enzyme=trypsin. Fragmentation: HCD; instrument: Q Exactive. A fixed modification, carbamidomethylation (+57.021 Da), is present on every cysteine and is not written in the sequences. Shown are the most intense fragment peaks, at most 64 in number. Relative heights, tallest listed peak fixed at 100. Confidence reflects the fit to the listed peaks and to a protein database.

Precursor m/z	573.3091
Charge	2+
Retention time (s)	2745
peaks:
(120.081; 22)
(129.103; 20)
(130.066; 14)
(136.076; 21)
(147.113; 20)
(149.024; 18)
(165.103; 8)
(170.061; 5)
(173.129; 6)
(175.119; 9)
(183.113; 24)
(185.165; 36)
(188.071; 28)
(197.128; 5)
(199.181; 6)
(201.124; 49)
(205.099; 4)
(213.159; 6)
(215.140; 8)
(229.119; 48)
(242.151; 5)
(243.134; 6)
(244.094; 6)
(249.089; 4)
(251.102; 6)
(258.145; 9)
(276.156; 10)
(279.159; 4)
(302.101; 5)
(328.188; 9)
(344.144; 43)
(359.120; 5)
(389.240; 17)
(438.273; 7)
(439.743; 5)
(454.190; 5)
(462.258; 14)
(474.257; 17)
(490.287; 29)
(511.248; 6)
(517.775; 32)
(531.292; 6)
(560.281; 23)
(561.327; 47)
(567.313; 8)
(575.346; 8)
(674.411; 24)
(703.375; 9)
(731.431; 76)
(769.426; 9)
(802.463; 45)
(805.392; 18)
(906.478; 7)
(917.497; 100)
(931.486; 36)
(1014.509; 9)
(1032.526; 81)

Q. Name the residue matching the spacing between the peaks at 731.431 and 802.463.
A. The gap equals 71.032 and corresponds to alanine (A), which has a residue mass of 71.037.

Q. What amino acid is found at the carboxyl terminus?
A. K = lysine.

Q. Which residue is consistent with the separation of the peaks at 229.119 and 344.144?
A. The difference is 115.025, which corresponds to aspartate (D), residue mass 115.027.

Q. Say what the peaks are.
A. 129.10 = y(1)-H2O, 147.11 = y(1), 197.13 = internal TI-H2O, 201.12 = a(2), 215.14 = internal TI, 229.12 = b(2), 242.15 = internal AGL, 243.13 = internal IE, 244.09 = internal DAG, 258.15 = y(2)-H2O, 276.16 = y(2), 302.10 = internal DDA, 344.14 = b(3), 359.12 = internal DDAG, 389.24 = y(3), 454.19 = b(5)-H2O, 490.29 = y(4), 561.33 = y(5), 674.41 = y(6), 731.43 = y(7), 802.46 = y(8), 917.50 = y(9), 1014.51 = y(10)-H2O, 1032.53 = y(10)

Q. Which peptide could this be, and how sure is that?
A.
#1 IDDAGLATIEK (prob. 90%)

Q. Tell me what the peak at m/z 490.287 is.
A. m/z: 490.287 | Ion: y(4) | Description: the last 4 residues (TIEK), charge 1+

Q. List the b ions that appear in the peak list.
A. b2 and b3.